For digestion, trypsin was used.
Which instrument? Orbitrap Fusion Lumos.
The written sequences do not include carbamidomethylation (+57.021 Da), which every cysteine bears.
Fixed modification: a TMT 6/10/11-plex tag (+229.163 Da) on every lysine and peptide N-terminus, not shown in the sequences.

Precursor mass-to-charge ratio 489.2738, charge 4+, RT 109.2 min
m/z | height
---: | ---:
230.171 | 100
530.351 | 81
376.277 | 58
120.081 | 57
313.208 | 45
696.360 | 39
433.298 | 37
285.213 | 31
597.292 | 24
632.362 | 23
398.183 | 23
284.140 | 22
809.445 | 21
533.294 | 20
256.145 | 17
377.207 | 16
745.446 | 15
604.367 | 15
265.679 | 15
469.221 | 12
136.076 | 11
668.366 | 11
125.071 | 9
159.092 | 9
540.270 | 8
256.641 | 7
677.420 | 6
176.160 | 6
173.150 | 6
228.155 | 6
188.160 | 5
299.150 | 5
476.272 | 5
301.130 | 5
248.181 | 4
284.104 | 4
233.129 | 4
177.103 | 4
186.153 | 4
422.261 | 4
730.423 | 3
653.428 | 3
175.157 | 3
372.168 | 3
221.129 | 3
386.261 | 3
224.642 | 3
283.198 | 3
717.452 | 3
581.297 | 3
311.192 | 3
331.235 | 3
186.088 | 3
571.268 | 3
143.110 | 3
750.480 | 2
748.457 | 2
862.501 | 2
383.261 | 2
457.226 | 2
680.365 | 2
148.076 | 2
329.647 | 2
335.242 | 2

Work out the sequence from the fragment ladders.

Taking the precursor at m/z 489.2738 with its charge of 4+, we get a neutral mass of 1953.066 Da.

The y series is read from the C-terminus and starts from water plus a proton (19.018):
y1 376.277: +357.259 = K(+229.16)
y2 433.298: +57.021 = G
y3 530.351: +97.053 = P
y4 677.420: +147.069 = F
y5 748.457: +71.037 = A
y6 862.501: +114.044 = N
Remaining mass between the last y ion and MH+: 1091.57 = a stretch of undetermined residues

b ions, from the N-terminus, starting at a proton (1.007):
b1 377.207: +376.200 = M(+15.99) with the terminal +229.16
b2 540.270: +163.063 = Y
b3 597.292: +57.022 = G
b4 696.360: +99.068 = V
b5 809.445: +113.085 = L/I

Across the two ladders, b 809.445 to the complement of y 862.501: 283.13 = a gap that could be P + W

Together the steps give M(ox)YGVL[283.13]NAFPGK, with each open stretch written as its mass. L is written for L/I.

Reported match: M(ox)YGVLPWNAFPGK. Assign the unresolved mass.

283.13: PW, 283.132 by calculation
Total: 1953.059 Da calculated, 1953.066 Da from the precursor.

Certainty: 0.99
Peak identities: imm(F) = 120.081, imm(Y) = 136.076, imm(W) = 159.092, int. NA = 186.088, whole tag = 230.171, int. PW-28 = 256.145, y_3^2+ = 265.679, int. PW = 284.140, int. WN = 301.130, int. WNA = 372.168, y_1 = 376.277, b_1 = 377.207, int. PWN = 398.183, y_2 = 433.298, int. PWNA = 469.221, b_2-64 = 476.272, y_3 = 530.351, b_3-64 = 533.294, b_2 = 540.270, b_3 = 597.292, b_4-64 = 632.362, a_4 = 668.366, y_4 = 677.420, b_4 = 696.360, b_5-64 = 745.446, y_5 = 748.457, b_5 = 809.445, y_6 = 862.501